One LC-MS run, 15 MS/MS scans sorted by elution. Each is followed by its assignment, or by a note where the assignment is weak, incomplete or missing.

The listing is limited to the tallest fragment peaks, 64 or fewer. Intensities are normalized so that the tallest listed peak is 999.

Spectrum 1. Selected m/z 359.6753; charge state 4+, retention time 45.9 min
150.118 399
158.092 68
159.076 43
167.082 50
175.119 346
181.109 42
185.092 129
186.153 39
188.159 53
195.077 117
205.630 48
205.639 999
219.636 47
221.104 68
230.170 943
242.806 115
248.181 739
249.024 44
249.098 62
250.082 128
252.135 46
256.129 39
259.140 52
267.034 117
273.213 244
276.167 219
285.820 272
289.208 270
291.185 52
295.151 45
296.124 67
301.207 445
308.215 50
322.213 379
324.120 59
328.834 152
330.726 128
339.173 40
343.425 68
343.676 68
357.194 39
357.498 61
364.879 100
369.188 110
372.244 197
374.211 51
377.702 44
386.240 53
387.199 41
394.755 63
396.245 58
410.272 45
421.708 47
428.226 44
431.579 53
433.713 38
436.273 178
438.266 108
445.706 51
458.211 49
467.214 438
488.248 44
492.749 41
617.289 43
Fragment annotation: 175.119 is y1 +R, 276.167 is y2 +T, 301.207 is b1 +[TMT6plex]-A, 438.266 is b2 +H, 219.636 is b2++, 377.702 is b4++ +C[Carbamidomethyl]R, 252.135 is b4+++, 295.151 is b5+++ +E, 158.092 is y1-NH3, 259.140 is y2-NH3, 488.248 is y4-CH4SO, 617.289 is y5-CH4SO, 369.188 is b4-NH3++, 433.713 is b5-NH3++, 273.213 is a1, 410.272 is a2, 343.425 is precursor-CH4SO++++, 230.170 is tag ion, 343.676 is precursor-CH4SO++++ iso1
Top hit: [TMT6plex]-AHC[Carbamidomethyl]REEM[Oxidation]TR isolated at M+1, 0.99
Elemental formula: C53[13C]4H96N19[15N]O19S2; Bond coverage: 6 of 8; Protein: Coiled-coil domain-containing protein 93 (CCDC93, Q567U6); Protein positions: 405-413; Observed mass: 1434.672 Da (M+1 peak)

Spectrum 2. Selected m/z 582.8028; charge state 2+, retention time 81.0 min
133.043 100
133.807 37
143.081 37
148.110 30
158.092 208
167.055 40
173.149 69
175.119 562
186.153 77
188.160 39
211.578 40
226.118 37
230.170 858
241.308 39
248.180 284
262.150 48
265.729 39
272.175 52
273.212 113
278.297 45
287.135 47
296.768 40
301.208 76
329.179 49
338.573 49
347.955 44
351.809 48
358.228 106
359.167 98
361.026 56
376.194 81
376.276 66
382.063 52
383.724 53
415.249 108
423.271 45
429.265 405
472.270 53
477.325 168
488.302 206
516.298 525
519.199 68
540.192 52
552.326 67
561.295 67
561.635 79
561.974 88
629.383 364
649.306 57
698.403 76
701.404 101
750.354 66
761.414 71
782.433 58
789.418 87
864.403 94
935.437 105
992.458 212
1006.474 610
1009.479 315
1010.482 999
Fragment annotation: 175.119 is y1 +R, 262.150 is y2 +S, 376.194 is y3 +N, 649.306 is y5 +LC[Carbamidomethyl], 750.354 is y6 +T, 864.403 is y7 +N, 301.208 is b1 +[TMT6plex]-A, 415.249 is b2 +N, 516.298 is b3 +T, 629.383 is b4 +L, 789.418 is b5 +C[Carbamidomethyl], 158.092 is y1-NH3, 359.167 is y3-NH3, 519.199 is y4-NH3, 273.212 is a1, 488.302 is a3, 761.414 is a5, 329.179 is int NTL, 133.043 is immonium C(cam), 230.170 is tag ion
Top hit: [TMT6plex]-ANTLC[Carbamidomethyl]NSR, 0.99
Elemental formula: C43[13C]4H82N15[15N]O16S; Mass error: -0.8 ppm; Bond coverage: 7 of 7; Protein: Factor VII-activating protease (HABP2, Q14520); Protein positions: 473-480; Observed mass: 1163.591 Da

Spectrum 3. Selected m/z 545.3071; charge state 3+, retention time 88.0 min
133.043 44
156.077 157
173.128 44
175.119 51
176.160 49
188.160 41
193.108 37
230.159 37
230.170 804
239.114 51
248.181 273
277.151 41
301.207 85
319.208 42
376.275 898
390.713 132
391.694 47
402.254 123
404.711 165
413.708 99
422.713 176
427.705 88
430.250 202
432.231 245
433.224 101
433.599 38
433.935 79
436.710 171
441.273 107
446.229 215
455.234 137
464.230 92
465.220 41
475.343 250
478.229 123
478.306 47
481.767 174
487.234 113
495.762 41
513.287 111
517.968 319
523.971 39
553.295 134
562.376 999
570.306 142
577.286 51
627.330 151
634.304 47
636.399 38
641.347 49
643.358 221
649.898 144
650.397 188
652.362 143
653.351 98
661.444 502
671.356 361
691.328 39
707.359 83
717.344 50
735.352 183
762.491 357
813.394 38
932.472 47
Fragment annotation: 376.275 is y1 +K[TMT6plex], 475.343 is y2 +V, 562.376 is y3 +S, 661.444 is y4 +V, 762.491 is y5 +T, 301.207 is b1 +[TMT6plex]-A, 430.250 is b2 +E, 577.286 is b3 +M[Oxidation], 634.304 is b4 +G, 735.352 is b5 +T, 436.710 is b6++ +H, 487.234 is b7++ +T, 441.273 is y6-H2O++, 513.287 is b3-CH4SO, 570.306 is b4-CH4SO, 671.356 is b5-CH4SO, 717.344 is b5-H2O, 427.705 is b6-H2O++, 478.229 is b7-H2O++, 402.254 is a2, 707.359 is a5, 523.971 is precursor-CH4SO+++, 239.114 is int TH, 230.170 is tag ion
Top hit: [TMT6plex]-AEM[Oxidation]GTHTVSVK[TMT6plex], 0.90
Elemental formula: C64[13C]8H122N16[15N]2O22S; Mass error: +5.1 ppm; Bond coverage: 10 of 10; Protein: Filamin-A (FLNA, P21333); Protein positions: 2205-2215; Observed mass: 1632.899 Da

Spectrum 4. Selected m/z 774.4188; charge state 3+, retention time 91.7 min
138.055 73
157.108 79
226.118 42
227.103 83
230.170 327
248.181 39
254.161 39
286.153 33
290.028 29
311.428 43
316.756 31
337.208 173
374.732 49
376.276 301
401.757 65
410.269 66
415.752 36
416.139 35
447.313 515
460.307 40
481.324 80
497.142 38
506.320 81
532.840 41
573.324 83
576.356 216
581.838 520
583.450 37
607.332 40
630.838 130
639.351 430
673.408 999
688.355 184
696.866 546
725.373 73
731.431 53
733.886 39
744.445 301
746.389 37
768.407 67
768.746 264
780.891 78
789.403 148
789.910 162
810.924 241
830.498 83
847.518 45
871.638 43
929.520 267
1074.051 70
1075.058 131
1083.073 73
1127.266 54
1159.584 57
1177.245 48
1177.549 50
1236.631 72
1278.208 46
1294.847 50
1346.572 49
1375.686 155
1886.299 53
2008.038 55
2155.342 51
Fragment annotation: 376.276 is y1 +K[TMT6plex], 447.313 is y2 +A, 576.356 is y3 +E, 673.408 is y4 +P, 337.208 is y4++, 744.445 is y5 +A, 929.520 is y7 +GQ, 1159.584 is y9 +DD, 1083.073 is y18++, 254.161 is b2 +RP, 374.732 is b6++, 847.518 is b7 +V, 581.838 is b10++ +VTD, 639.351 is b11++ +D, 696.866 is b12++ +D, 725.373 is b13++ +G, 789.403 is b14++ +Q, 506.320 is b4-NH3, 731.431 is b6-NH3, 830.498 is b7-NH3, 415.752 is b7-NH3++, 573.324 is b10-NH3++, 630.838 is b11-NH3++, 1375.686 is b12-NH3, 688.355 is b12-NH3++, 780.891 is b14-NH3++, 768.407 is precursor-H2O+++, 768.746 is precursor-NH3+++, 226.118 is int PQ, 227.103 is int PE, 416.139 is int DDGQ, 230.170 is tag ion, 789.910 is b14++ iso1
Top hit: RPLRPQVVTDDDGQAPEAK[TMT6plex], 0.99
Elemental formula: C96[13C]4H166N29[15N]O33; Mass error: +0.3 ppm; Bond coverage: 13 of 18; Protein: Adipocyte plasma membrane-associated protein (APMAP, Q9HDC9); Protein positions: 11-29; Observed mass: 2320.235 Da

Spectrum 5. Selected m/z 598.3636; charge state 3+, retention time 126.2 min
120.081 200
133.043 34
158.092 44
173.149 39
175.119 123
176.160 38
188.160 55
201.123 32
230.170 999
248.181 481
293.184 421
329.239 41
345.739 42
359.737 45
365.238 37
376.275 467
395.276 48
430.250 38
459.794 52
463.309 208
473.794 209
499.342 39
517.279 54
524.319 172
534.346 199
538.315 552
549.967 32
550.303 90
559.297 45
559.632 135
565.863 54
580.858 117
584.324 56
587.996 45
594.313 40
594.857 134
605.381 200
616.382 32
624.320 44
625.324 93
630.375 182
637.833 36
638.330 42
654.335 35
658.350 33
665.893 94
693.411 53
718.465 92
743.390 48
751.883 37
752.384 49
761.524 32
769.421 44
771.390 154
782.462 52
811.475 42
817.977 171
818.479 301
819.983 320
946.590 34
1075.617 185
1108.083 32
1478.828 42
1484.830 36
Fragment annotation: 376.275 is y1 +K[TMT6plex], 463.309 is y2 +S, 534.346 is y3 +A, 605.381 is y4 +A, 718.465 is b2 +[TMT6plex]-MK[TMT6plex], 359.737 is b2++, 473.794 is b4++ +VE, 1075.617 is b5 +E, 538.315 is b5++, 594.857 is b6++ +I, 630.375 is b7++ +A, 665.893 is b8++ +A, 230.170 is tag ion
Top hit: [TMT6plex]-MK[TMT6plex]VEEIAASK[TMT6plex], 0.99
Elemental formula: C71[13C]12H144N15[15N]3O22S; Mass error: -2.6 ppm; Bond coverage: 7 of 9; Protein: Large ribosomal subunit protein eL20 (RPL18A, Q02543); Protein positions: 127-136; Observed mass: 1792.069 Da

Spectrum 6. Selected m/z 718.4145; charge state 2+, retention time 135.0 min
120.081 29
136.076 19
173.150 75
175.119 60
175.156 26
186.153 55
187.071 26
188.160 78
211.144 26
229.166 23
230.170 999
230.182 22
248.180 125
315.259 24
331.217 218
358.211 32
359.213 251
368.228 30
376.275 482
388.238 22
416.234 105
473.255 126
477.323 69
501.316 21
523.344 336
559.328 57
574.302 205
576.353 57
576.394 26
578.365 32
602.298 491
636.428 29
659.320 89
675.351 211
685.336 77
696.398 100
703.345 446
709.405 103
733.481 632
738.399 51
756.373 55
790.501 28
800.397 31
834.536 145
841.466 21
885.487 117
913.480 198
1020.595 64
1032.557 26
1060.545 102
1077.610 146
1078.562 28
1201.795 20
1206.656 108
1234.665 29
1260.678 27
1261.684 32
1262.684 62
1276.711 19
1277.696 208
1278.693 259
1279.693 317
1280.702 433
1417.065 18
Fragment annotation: 376.275 is y1 +K[TMT6plex], 523.344 is y2 +F, 636.428 is y3 +L, 733.481 is y4 +P, 834.536 is y5 +T, 1020.595 is y7 +GE, 1077.610 is y8 +G, 359.213 is b1 +[TMT6plex]-E, 416.234 is b2 +G, 473.255 is b3 +G, 602.298 is b4 +E, 703.345 is b5 +T, 800.397 is b6 +P, 913.480 is b7 +L, 1060.545 is b8 +F, 685.336 is b5-H2O, 331.217 is a1, 388.238 is a2, 574.302 is a4, 675.351 is a5, 885.487 is a7, 1032.557 is a8, 709.405 is precursor-H2O++, 187.071 is int GE, 211.144 is int PL, 358.211 is int PLF, 120.081 is immonium F, 230.170 is tag ion
Top hit: [TMT6plex]-EGGETPLFK[TMT6plex], 0.65; alternatively [TMT6plex]-EGGETPIFK[TMT6plex], 0.30
These differ only by I and L, which have the same mass.
Observed mass: 1434.814 Da

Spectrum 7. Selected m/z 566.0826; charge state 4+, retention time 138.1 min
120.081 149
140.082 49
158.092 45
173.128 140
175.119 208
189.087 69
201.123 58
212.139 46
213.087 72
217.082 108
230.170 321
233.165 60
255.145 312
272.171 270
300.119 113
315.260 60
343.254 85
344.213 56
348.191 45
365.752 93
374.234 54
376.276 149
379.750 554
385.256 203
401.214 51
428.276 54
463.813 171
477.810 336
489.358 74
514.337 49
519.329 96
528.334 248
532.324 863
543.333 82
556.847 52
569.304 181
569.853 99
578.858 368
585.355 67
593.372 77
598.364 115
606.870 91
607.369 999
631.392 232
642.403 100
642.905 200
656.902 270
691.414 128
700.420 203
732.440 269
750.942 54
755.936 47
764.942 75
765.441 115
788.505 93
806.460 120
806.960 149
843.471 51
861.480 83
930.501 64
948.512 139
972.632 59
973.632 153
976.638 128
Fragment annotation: 175.119 is y1 +R, 272.171 is y2 +P, 385.256 is y3 +L, 532.324 is y4 +F, 631.392 is y5 +V, 732.440 is y6 +T, 861.480 is y7 +E, 948.512 is y8 +S, 344.213 is b1 +[TMT6plex]-N, 379.750 is b3++ +GK[TMT6plex], 428.276 is b4++ +P, 477.810 is b5++ +V, 528.334 is b6++ +T, 578.858 is b7++ +T, 607.369 is b8++ +G, 656.902 is b9++ +V, 700.420 is b10++ +S, 764.942 is b11++ +E, 158.092 is y1-NH3, 255.145 is y2-NH3, 843.471 is y7-H2O, 930.501 is y8-H2O, 519.329 is b6-H2O++, 569.853 is b7-H2O++, 598.364 is b8-H2O++, 691.414 is b10-H2O++, 755.936 is b11-H2O++, 806.460 is b12-H2O++, 173.128 is int VT-CO, 189.087 is int SE-CO, 201.123 is int VT, 217.082 is int SE, 348.191 is int TVF, 120.081 is immonium F, 230.170 is tag ion, 765.441 is b11++ iso1, 806.960 is b12-H2O++ iso1
Top hit: [TMT6plex]-NGK[TMT6plex]PVTTGVSETVFLPR isolated at M+1, 0.99
Elemental formula: C96[13C]8H172N24[15N]2O29; Bond coverage: 15 of 16; Protein: HLA class II histocompatibility antigen, DR alpha chain (HLA-DRA, P01903); Protein positions: 149-165; Observed mass: 2260.301 Da (M+1 peak)

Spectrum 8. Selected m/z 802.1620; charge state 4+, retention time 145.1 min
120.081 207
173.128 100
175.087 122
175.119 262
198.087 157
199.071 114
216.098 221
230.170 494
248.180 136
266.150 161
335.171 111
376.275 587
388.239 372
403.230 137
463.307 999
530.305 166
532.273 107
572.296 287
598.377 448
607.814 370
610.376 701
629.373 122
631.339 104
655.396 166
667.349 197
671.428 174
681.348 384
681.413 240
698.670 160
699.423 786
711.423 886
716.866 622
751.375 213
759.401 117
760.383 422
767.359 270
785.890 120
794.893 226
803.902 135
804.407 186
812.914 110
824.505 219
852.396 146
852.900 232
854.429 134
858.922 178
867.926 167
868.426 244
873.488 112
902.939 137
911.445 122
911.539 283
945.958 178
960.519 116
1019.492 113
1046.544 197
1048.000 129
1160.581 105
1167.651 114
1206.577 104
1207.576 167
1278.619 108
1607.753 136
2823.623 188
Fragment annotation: 376.275 is y1 +K[TMT6plex], 463.307 is y2 +S, 610.376 is y3 +F, 711.423 is y4 +T, 824.505 is y5 +L, 911.539 is y6 +S, 1167.651 is y9 +GAQ, 572.296 is b7++, 607.814 is b8++ +A, 681.348 is b9++ +F, 716.866 is b10++ +A, 760.383 is b11++ +S, 803.902 is b12++ +S, 867.926 is b13++ +Q, 911.445 is b14++ +S, 751.375 is b11-H2O++, 794.893 is b12-H2O++, 858.922 is b13-H2O++, 902.939 is b14-NH3++, 945.958 is b15-H2O++, 198.087 is int SQ-H2O, 216.098 is int SQ, 120.081 is immonium F, 230.170 is tag ion, 804.407 is b12++ iso1, 868.426 is b13++ iso1
Top hit: [TMT6plex]-LQREEEEAFASSQSSQGAQSLTFSK[TMT6plex] isolated at M+2, 0.85; alternatively [TMT6plex]-LQREEEEAFASSQSSQ[Deamidated]GAQSLTFSK[TMT6plex] isolated at M+1, 0.10
Either deamidation, or the instrument picked a heavier isotope.
Elemental formula: C131[13C]8H221N35[15N]2O49; Bond coverage: 15 of 24; Protein: Rab5 GDP/GTP exchange factor (RABGEF1, Q9UJ41); Protein positions: 61-85; Observed mass: 3204.619 Da (M+2 peak)

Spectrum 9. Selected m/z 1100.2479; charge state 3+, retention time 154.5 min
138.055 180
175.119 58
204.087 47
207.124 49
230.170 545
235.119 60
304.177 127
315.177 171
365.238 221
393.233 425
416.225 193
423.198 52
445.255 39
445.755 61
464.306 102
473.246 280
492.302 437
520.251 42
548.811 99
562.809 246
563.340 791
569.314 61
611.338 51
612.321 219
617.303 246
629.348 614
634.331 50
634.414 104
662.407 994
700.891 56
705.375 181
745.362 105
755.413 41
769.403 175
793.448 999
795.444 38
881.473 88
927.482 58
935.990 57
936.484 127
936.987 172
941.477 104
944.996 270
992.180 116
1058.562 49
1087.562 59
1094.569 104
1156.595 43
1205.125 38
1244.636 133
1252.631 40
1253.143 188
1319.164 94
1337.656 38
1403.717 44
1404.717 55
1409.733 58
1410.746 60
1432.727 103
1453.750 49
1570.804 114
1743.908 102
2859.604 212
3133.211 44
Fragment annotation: 175.119 is y1 +R, 416.225 is y4 +GPS, 629.348 is y6 +GR, 315.177 is y6++, 944.996 is y18++, 1087.562 is y21++ +IGD, 1253.143 is y24++ +PPH, 1403.717 is y27++ +AVM, 393.233 is b1 +[TMT6plex]-Y, 492.302 is b2 +V, 563.340 is b3 +A, 662.407 is b4 +V, 793.448 is b5 +M, 562.809 is b8++ +PPH, 1409.733 is b11 +IGD, 705.375 is b11++, 769.403 is b12++ +Q, 611.338 is y6-H2O, 612.321 is y6-NH3, 941.477 is y9-NH3, 1432.727 is y14-NH3, 1743.908 is y17-NH3, 935.990 is y18-H2O++, 936.484 is y18-NH3++, 1244.636 is y24-NH3++, 365.238 is a1, 464.306 is a2, 634.414 is a4, 207.124 is int PH-CO, 235.119 is int PH, 423.198 is int HIGD, 445.255 is int PPHI, 520.251 is int PHIGD, 617.303 is int PPHIGD, 230.170 is tag ion, 936.987 is y18-NH3++ iso1, 1410.746 is b11 iso1
Top hit: [TMT6plex]-YVAVMPPHIGDQPLTGAYTVTLDGRGPSR isolated at M+1, 0.90
Elemental formula: C144[13C]4H234N39[15N]O43S; Bond coverage: 11 of 28; Protein: Flavin reductase (NADPH) (BLVRB, P30043); Protein positions: 146-174; Observed mass: 3297.722 Da (M+1 peak)

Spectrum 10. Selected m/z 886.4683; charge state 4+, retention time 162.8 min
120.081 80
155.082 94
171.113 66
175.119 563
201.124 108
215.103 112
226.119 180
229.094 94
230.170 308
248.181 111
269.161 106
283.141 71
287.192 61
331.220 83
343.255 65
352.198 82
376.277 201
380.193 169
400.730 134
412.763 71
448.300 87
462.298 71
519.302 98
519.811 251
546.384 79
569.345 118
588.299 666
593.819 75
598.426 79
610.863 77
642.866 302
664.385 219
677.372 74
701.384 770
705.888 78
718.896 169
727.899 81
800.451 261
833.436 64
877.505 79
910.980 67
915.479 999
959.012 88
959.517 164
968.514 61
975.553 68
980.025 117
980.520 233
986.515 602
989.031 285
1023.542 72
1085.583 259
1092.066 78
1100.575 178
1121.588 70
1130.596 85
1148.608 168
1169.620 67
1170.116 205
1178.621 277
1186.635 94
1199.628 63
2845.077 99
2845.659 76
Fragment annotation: 175.119 is y1 +R, 331.220 is y2 +R, 519.302 is y9++, 833.436 is y14++, 989.031 is y17++ +PTL, 1178.621 is y21++, 287.192 is b1 +[TMT6plex]-G, 588.299 is b3 +WD, 701.384 is b4 +L, 800.451 is b5 +V, 915.479 is b6 +D, 986.515 is b7 +A, 1085.583 is b8 +V, 1186.635 is b9 +T, 980.025 is y17-H2O++, 980.520 is y17-NH3++, 1121.588 is y20-NH3++, 1169.620 is y21-H2O++, 1170.116 is y21-NH3++, 968.514 is b7-H2O, 155.082 is int PG, 171.113 is int AV, 201.124 is int VT, 215.103 is int VD, 226.119 is int PQ, 283.141 is int GPQ, 380.193 is int PGPQ, 230.170 is tag ion
Top hit: [TMT6plex]-GWDLVDAVTPGPQPTLEQLEEGGPRPLERR isolated at M+1, 0.85; alternatively none of these, 0.15
Elemental formula: C153[13C]4H250N43[15N]O49; Bond coverage: 13 of 29; Protein: Inverted formin-2 (INF2, Q27J81); Protein positions: 1046-1075; Observed mass: 3541.844 Da (M+1 peak)

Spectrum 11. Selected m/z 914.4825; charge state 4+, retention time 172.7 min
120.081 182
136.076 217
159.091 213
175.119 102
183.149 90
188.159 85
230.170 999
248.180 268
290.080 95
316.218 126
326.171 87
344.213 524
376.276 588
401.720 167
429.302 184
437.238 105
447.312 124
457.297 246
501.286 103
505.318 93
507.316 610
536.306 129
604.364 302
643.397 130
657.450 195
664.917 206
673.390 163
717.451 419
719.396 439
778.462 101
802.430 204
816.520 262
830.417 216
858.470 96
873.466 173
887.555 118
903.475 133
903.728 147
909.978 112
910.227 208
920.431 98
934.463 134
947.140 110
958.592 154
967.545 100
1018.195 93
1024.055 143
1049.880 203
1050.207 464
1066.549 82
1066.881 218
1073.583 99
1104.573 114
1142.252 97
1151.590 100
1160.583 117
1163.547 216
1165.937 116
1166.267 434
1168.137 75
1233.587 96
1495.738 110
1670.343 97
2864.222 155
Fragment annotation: 376.276 is y1 +K[TMT6plex], 507.316 is y2 +M, 719.396 is y4 +PD, 934.463 is y13++, 1163.547 is y17++, 1066.549 is y25+++, 344.213 is b1 +[TMT6plex]-N, 457.297 is b2 +I, 604.364 is b3 +F, 717.451 is b4 +L, 816.520 is b5 +V, 887.555 is b6 +A, 958.592 is b7 +A, 664.917 is b10++ +TLR, 967.545 is b15++, 1049.880 is b25+++, 858.470 is y5-NH3, 316.218 is a1, 429.302 is a2, 909.978 is precursor-NH3++++, 120.081 is immonium F, 159.091 is immonium W, 230.170 is tag ion, 910.227 is precursor-NH3++++ iso1, 1050.207 is b25+++ iso1, 1066.881 is y25+++ iso1
Top hit: [TMT6plex]-NIFLVAATLRPETMFGQTNC[Carbamidomethyl]WVRPDMK[TMT6plex] isolated at M+1, 0.90
Elemental formula: C158[13C]8H263N41[15N]2O43S3; Bond coverage: 13 of 26; Protein: Leucine--tRNA ligase, cytoplasmic (LARS1, Q9P2J5); Protein positions: 286-312; Observed mass: 3653.901 Da (M+1 peak)

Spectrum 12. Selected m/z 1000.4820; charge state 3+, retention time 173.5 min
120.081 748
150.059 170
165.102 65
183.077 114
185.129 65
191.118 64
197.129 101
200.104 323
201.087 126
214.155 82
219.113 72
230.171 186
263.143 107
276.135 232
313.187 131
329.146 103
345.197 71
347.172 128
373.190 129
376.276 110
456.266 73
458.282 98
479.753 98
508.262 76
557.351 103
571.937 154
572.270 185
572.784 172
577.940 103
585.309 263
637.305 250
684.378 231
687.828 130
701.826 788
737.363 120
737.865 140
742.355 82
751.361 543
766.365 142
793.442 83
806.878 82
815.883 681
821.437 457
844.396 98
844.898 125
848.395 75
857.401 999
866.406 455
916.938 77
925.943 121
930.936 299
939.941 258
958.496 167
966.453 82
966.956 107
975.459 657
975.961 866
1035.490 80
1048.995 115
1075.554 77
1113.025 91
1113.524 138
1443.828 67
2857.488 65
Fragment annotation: 150.059 is y1 +M, 263.143 is y2 +L, 456.266 is b2 +[TMT6plex]-PE, 585.309 is b3 +E, 684.378 is b4 +V, 821.437 is b5 +H, 958.496 is b6 +H, 479.753 is b6++, 508.262 is b7++ +G, 572.784 is b8++ +E, 637.305 is b9++ +E, 701.826 is b10++ +E, 751.361 is b11++ +V, 815.883 is b12++ +E, 866.406 is b13++ +T, 939.941 is b14++ +F, 975.459 is b15++ +A, 1048.995 is b16++ +F, 1113.025 is b17++ +Q, 373.190 is y3-H2O, 742.355 is b11-H2O++, 806.878 is b12-H2O++, 857.401 is b13-H2O++, 930.936 is b14-H2O++, 966.453 is b15-H2O++, 793.442 is a5, 183.077 is int AE-H2O, 185.129 is int IA, 191.118 is int FA-CO, 200.104 is int QA, 201.087 is int AE, 219.113 is int FA, 276.135 is int FQ, 313.187 is int IAQ, 329.146 is int QAE, 347.172 is int AFQ, 120.081 is immonium F, 230.171 is tag ion, 966.956 is b15-H2O++ iso1, 975.961 is b15++ iso1, 1113.524 is b17++ iso1
Top hit: [TMT6plex]-PEEVHHGEEEVETFAFQAEIAQLM, 0.99
Elemental formula: C130[13C]4H200N31[15N]O44S; Mass error: +0.7 ppm; Bond coverage: 18 of 23; Protein: Heat shock protein HSP 90-beta (HSP90AB1, P08238); Protein positions: 2-25; Observed mass: 2998.424 Da

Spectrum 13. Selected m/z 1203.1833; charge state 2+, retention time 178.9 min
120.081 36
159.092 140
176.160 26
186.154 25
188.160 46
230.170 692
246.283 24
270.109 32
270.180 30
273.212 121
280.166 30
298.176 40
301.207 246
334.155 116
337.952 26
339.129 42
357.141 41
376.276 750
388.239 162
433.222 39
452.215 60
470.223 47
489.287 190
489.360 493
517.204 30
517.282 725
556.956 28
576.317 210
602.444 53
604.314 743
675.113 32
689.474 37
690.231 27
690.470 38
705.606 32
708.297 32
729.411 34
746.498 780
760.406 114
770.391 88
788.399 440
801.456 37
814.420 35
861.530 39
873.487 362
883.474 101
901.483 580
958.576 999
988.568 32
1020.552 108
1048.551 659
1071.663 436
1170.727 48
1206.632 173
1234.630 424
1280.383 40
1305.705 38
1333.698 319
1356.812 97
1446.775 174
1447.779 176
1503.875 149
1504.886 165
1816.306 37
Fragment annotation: 376.276 is y1 +K[TMT6plex], 489.360 is y2 +L, 602.444 is y3 +I, 689.474 is y4 +S, 746.498 is y5 +G, 861.530 is y6 +D, 958.576 is y7 +P, 1071.663 is y8 +L, 1170.727 is y9 +V, 1356.812 is y10 +W, 1503.875 is y11 +F, 301.207 is b1 +[TMT6plex]-A, 388.239 is b2 +S, 517.282 is b3 +E, 604.314 is b4 +S, 788.399 is b6 +PS, 901.483 is b7 +I, 1048.551 is b8 +F, 1234.630 is b9 +W, 1333.698 is b10 +V, 1446.775 is b11 +L, 770.391 is b6-H2O, 883.474 is b7-H2O, 273.212 is a1, 489.287 is a3, 576.317 is a4, 760.406 is a6, 873.487 is a7, 1020.552 is a8, 1206.632 is a9, 1305.705 is a10, 270.109 is int PDG, 280.166 is int PSI-H2O, 298.176 is int PSI, 334.155 is int FW, 357.141 is int PDGS, 433.222 is int FWV, 470.223 is int PDGSI, 120.081 is immonium F, 159.092 is immonium W, 230.170 is tag ion, 1447.779 is b11 iso1, 1504.886 is y11 iso1
Top hit: [TMT6plex]-ASESPSIFWVLPDGSILK[TMT6plex] isolated at M+1, 0.99
Elemental formula: C107[13C]8H180N22[15N]2O31; Bond coverage: 16 of 17; Protein: Matrix-remodeling-associated protein 5 (MXRA5, Q9NR99); Protein positions: 505-522; Observed mass: 2404.352 Da (M+1 peak)

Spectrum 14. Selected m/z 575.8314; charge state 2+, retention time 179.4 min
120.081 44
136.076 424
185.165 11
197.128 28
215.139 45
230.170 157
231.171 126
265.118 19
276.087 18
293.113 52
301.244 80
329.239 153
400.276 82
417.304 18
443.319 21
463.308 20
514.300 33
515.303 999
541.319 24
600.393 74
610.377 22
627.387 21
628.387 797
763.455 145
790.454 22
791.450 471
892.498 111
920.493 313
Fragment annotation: 231.171 is y2 +LV, 329.239 is b1 +[TMT6plex]-V, 400.276 is b2 +A, 515.303 is b3 +D, 628.387 is b4 +L, 791.450 is b5 +Y, 920.493 is b6 +E, 610.377 is b4-H2O, 301.244 is a1, 600.393 is a4, 763.455 is a5, 892.498 is a6, 265.118 is int YE-CO, 293.113 is int YE, 136.076 is immonium Y, 230.170 is tag ion
Top hit: [TMT6plex]-VADLYELV, 0.99
Elemental formula: C51[13C]4H88N9[15N]O16; Mass error: -0.2 ppm; Bond coverage: 6 of 7; Protein: Vacuolar protein sorting-associated protein 35 (VPS35, Q96QK1); Protein positions: 91-98; Observed mass: 1149.648 Da

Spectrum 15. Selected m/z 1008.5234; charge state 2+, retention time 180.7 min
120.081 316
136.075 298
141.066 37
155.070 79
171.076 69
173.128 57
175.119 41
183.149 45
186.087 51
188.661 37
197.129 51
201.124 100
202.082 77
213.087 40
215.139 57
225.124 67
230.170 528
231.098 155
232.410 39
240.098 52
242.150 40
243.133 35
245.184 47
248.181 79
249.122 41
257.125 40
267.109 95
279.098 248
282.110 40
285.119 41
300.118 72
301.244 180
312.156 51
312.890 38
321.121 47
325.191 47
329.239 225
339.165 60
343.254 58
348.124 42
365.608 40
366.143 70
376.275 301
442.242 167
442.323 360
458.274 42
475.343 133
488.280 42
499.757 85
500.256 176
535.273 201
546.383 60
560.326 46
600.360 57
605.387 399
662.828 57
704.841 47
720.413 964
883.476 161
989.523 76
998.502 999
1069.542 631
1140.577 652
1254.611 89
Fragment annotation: 245.184 is y2 +LL, 329.239 is b1 +[TMT6plex]-V, 442.323 is b2 +L, 605.387 is b3 +Y, 720.413 is b4 +D, 883.476 is b5 +Y, 998.502 is b6 +D, 1069.542 is b7 +A, 1140.577 is b8 +A, 1254.611 is b9 +N, 301.244 is a1, 173.128 is int LS-CO, 186.087 is int AN, 201.124 is int LS, 202.082 is int NS, 213.087 is int TE-H2O, 215.139 is int EL-CO, 225.124 is int EL-H2O, 231.098 is int TE, 243.133 is int EL, 257.125 is int AAN, 279.098 is int YD, 136.075 is immonium Y, 230.170 is tag ion
Top hit: [TMT6plex]-VLYDYDAANSTELSLL, 0.99
Elemental formula: C88[13C]4H143N18[15N]O31; Mass error: +1.0 ppm; Bond coverage: 10 of 15; Protein: Endophilin-B1 (SH3GLB1, Q9Y371); Protein positions: 312-327; Observed mass: 2015.032 Da

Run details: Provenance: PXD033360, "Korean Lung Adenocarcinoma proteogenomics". organism=Homo sapiens. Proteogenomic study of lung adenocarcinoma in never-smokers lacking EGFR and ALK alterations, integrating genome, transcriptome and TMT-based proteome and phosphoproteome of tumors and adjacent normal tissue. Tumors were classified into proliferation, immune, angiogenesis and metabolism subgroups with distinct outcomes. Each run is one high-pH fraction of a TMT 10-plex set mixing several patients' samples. Conditions of this sample: material: lung tissue; clinical group: never-smoker lung adenocarcinoma without EGFR or ALK alteration; extract: tryptic peptides, high-pH reversed-phase fraction, global proteome; fraction: 11. Cleaved with trypsin. Instrument: Q Exactive (fragmentation by HCD).